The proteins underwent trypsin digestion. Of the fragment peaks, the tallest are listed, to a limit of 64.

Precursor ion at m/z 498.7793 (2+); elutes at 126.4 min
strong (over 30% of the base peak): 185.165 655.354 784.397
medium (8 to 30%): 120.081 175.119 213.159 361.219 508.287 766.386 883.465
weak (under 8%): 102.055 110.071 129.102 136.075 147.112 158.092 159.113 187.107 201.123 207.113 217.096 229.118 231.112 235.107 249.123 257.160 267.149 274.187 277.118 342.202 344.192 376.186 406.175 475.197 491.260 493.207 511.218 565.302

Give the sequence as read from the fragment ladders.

With a charge of 2+, the precursor at m/z 498.7793 amounts to 995.544 Da as a neutral molecule.

y series, read from the C-terminus, beginning at water plus a proton (19.018):
y1 175.119: +156.101 = R
y2 274.187: +99.068 = V
y3 361.219: +87.032 = S
y4 508.287: +147.068 = F
y5 655.354: +147.067 = F
y6 784.397: +129.043 = E
y7 883.465: +99.068 = V
Final y -> MH+: 113.09 = L/I

b ions in order from the N-terminus, measured from a proton (1.007):
b2 213.159: +212.152 = maybe L/I + V; order not shown
b3 342.202: +129.043 = E

So the match is IVEFFSVR, and its mass works out to 995.544 Da. The mass differences alone cannot distinguish L from I.

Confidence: firm, 99%
Peak assignments:
- y1, 175.119
- y2, 274.187
- y3, 361.219
- y4, 508.287
- y5, 655.354
- y6, 784.397
- y7, 883.465
- b2, 213.159
- b3, 342.202
- y1-NH3, 158.092
- y2-NH3, 257.160
- y3-NH3, 344.192
- y4-NH3, 491.260
- y6-H2O, 766.386
- a2, 185.165
- int(SV-CO), 159.113
- int(SV), 187.107
- int(VE-CO), 201.123
- int(FS-CO), 207.113
- int(FS-H2O), 217.096
- int(VE), 229.118
- int(FS), 235.107
- int(EF-CO), 249.123
- int(EF), 277.118
- int(VEF), 376.186
- int(EFFS), 511.218
- imm. E, 102.055
- imm. F, 120.081